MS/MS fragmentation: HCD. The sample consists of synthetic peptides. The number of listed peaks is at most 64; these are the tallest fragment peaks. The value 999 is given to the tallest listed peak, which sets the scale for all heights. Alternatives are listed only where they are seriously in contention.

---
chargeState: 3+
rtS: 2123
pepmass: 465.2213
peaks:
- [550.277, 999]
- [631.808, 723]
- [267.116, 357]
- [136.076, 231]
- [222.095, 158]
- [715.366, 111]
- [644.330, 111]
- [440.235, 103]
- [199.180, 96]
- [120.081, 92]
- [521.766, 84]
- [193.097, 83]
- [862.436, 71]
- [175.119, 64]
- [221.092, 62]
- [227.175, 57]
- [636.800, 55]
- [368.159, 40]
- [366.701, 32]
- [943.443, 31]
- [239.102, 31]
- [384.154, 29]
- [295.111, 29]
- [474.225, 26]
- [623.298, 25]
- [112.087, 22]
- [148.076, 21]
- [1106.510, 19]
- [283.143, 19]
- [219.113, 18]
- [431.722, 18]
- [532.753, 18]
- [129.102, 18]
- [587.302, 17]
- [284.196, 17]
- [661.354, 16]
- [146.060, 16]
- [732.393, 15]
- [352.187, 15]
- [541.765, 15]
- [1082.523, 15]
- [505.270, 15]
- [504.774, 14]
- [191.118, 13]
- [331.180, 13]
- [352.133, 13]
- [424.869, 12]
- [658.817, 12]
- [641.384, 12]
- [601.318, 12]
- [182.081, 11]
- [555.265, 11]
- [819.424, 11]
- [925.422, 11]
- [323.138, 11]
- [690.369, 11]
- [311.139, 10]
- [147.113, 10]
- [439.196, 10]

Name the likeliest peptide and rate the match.
MYGYFAGLC[Carbamidomethyl]RR (0.99)

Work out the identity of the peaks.
550.277 y9^2; 631.808 y10^2; 267.116 a2; 136.076 Y immonium; 715.366 y6-17; 644.330 y5-17; 440.235 y7^2; 120.081 F immonium; 521.766 y8^2; 193.097 YG-28 internal; 862.436 y7-17; 175.119 y1; 221.092 YG internal; 368.159 GYF internal; 366.701 y6^2; 384.154 YGY internal; 295.111 b2; 474.225 y3-17; 623.298 y10-17^2; 112.087 R-17 immonium; 283.143 YF-28 internal; 219.113 FA internal; 431.722 y7-17^2; 587.302 y4-17; 661.354 y5; 732.393 y6; 541.765 y9-17^2; 1082.523 y9-17; 191.118 FA-28 internal; 331.180 y5^2; 352.133 b3; 311.139 YF internal; 439.196 GYFA internal